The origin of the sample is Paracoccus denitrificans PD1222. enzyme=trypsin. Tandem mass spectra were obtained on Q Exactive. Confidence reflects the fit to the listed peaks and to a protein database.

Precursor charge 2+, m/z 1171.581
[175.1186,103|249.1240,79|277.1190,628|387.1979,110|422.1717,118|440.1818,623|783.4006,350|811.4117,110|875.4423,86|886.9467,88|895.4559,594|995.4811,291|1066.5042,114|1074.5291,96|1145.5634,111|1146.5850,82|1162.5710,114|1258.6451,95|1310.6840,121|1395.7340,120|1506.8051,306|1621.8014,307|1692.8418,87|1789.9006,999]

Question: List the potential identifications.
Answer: EFYIPAPEHLAAQSTVNNQGR (prob. 99%)

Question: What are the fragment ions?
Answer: [(175.1186, "y1"), (249.1240, "a2"), (277.1190, "b2"), (422.1717, "b3-H2O"), (440.1818, "b3"), (811.4117, "y15++"), (875.4423, "y8"), (886.9467, "y17-NH3++"), (895.4559, "y17++"), (1066.5042, "b9-H2O"), (1074.5291, "y10"), (1145.5634, "y11"), (1162.5710, "precursor-H2O++"), (1258.6451, "y12"), (1621.8014, "y15"), (1692.8418, "y16"), (1789.9006, "y17")]

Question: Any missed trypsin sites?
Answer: Zero.

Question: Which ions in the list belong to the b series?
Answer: b2 and b3.